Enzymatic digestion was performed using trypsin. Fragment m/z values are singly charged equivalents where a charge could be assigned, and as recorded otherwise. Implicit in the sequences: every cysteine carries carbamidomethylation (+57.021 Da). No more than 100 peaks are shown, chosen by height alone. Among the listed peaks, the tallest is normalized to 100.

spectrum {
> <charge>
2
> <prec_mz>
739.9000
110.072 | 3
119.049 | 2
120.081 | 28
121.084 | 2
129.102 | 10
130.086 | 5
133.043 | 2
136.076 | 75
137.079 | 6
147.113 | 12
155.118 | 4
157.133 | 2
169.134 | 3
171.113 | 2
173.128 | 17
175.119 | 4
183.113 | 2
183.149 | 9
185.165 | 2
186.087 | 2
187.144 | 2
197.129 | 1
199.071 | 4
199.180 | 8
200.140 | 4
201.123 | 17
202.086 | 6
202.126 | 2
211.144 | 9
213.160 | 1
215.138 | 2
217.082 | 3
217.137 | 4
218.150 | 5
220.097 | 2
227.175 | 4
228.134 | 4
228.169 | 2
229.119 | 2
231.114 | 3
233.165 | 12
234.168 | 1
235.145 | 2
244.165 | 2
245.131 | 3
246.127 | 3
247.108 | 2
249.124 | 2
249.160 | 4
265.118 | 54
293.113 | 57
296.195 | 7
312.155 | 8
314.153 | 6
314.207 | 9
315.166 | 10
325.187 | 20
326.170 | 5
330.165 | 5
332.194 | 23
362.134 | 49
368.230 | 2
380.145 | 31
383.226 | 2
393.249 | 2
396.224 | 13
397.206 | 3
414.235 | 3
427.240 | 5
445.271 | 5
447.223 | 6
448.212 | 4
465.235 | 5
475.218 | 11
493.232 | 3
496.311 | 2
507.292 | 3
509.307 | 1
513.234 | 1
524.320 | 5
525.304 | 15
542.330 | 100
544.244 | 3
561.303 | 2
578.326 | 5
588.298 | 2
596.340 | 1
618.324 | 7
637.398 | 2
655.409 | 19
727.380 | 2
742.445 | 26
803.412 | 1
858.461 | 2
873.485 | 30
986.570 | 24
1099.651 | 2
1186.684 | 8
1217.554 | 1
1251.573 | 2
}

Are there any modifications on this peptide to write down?
No, none to report.

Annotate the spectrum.
y1 at 147.11; y2 at 218.15; y3 at 332.19; y5 at 542.33; y6 at 655.41; y7 at 742.45; y8 at 873.49; y9 at 986.57; y10 at 1099.65; y11 at 1186.68; b2 at 293.11; b3 at 380.15; b4 at 493.23; y1-18 at 129.10; y1-17 at 130.09; y2-18 at 200.14; y2-17 at 201.12; y3-17 at 315.17; y5-17 at 525.30; b3-18 at 362.13; b4-18 at 475.22; b5-18 at 588.30; a2 at 265.12; a4 at 465.24; internal LP-28 at 183.15; internal NA at 186.09; internal ES-18 at 199.07; internal IL-28 at 199.18; internal LP at 211.14; internal ES at 217.08; internal LM-28 at 217.14; internal IL at 227.18; internal LN at 228.13; internal LM at 245.13; internal SIL-18 at 296.20; internal ESI-18 at 312.16; internal SIL at 314.21; internal PLN at 325.19; internal ESI at 330.17; internal PLNA at 396.22; immonium Y at 136.08; immonium Y 13C at 137.08; y2-17 13C at 202.13

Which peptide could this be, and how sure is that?
YESILMSLPLNAK, probability 0.99

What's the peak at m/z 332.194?
m/z 332.194: y3, the last 3 residues (NAK), charge 1+.